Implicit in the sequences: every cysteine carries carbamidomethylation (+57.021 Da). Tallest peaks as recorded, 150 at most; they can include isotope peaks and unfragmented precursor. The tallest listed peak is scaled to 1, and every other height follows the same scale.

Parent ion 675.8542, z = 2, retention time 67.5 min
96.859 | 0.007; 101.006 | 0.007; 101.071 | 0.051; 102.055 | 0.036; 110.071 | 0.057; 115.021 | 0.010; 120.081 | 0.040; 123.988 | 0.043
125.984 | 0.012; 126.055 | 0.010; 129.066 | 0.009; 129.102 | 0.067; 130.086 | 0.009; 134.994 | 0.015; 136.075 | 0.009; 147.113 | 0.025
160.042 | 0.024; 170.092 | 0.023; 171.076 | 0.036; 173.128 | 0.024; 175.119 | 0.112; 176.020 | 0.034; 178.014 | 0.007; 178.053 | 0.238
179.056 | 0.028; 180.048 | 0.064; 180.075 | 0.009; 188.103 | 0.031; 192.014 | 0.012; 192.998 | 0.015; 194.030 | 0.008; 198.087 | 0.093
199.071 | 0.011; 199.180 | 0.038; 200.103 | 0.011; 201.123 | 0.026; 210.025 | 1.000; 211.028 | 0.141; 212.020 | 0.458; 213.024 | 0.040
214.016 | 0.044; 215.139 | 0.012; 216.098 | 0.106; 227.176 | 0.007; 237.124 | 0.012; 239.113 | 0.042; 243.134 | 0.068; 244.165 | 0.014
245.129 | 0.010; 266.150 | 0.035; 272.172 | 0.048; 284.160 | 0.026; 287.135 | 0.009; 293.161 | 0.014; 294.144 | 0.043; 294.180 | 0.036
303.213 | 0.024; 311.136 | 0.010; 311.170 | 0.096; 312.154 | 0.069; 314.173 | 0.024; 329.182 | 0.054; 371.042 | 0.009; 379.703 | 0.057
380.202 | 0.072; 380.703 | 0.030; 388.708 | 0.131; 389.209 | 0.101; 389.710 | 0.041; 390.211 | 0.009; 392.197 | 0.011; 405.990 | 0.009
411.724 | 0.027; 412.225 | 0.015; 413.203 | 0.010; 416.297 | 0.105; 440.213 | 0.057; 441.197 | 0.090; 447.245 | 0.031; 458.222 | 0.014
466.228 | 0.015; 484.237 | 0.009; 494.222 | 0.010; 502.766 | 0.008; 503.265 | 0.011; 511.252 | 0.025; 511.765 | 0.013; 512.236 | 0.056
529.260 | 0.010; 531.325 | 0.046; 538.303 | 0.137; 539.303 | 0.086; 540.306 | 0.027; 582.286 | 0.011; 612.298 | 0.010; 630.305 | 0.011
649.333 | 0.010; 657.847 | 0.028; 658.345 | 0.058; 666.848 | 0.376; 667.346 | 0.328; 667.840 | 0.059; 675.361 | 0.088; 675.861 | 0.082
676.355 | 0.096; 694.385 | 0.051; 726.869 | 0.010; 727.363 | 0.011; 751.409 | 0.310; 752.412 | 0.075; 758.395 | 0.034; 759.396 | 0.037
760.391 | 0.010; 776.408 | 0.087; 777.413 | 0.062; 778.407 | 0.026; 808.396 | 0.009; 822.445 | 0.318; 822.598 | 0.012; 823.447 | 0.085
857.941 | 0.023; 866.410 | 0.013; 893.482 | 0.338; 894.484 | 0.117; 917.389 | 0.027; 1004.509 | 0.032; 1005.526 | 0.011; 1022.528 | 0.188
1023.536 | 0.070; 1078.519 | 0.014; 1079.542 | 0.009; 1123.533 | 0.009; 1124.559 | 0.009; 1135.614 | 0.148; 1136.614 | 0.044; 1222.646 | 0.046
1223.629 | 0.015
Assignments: p-H2O²⁺ 666.848; y8 893.482; p-H2O²⁺ 13C 667.346; y7 822.445; y6 751.409; y9 1022.528; y10 1135.614; y8 13C 894.484; y1 175.119; b2 216.098; y3 416.297; b3-H2O 311.170; b2-H2O 198.087; b4-NH3 441.197; y7 13C 823.447; y6 13C 752.412; y9 13C 1023.536; b3-NH3 312.154; int(LE) 243.134; b4-H2O 440.213; b5-NH3 512.236; b3 329.182; a1 101.071; y5 694.385; y4 531.325; y11 1222.646; y10 13C 1136.614; Imm-E 102.055; y9-H2O 1004.509; a2 188.103; y8²⁺ 447.245; y7²⁺ 411.724; int(SL) 201.123; b5-H2O 511.252; int(SL-CO) 173.128; int(LEA) 314.173; y2 303.213; y7²⁺ 13C 412.225; b4 458.222; y9²⁺ 511.765; int(LE-CO) 215.139; int(AAG) 200.103; b2-NH3 199.071; b6-H2O 582.286; b5 529.260; Imm-Y 136.075; int(AG) 129.066; y9-H2O²⁺ 502.766
Candidates, best first:
1. QSLEAAGYDLKR (prob. 0.99)
Theoretical neutral mass: 1349.6939 Da
Intensity explained: 47%
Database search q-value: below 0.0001
Protein: Uncharacterized protein (PA0660, Q9I5R1)
Precursor neutral mass: 1349.694 Da
Order not shown by the fragments: none

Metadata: The sample was prepared from Pseudomonas aeruginosa PAO1. The sample: strain: PAO1; material: cell lysate; medium: iron-starvation medium. Protease for the digest: trypsin. Acquisition was done on Q Exactive.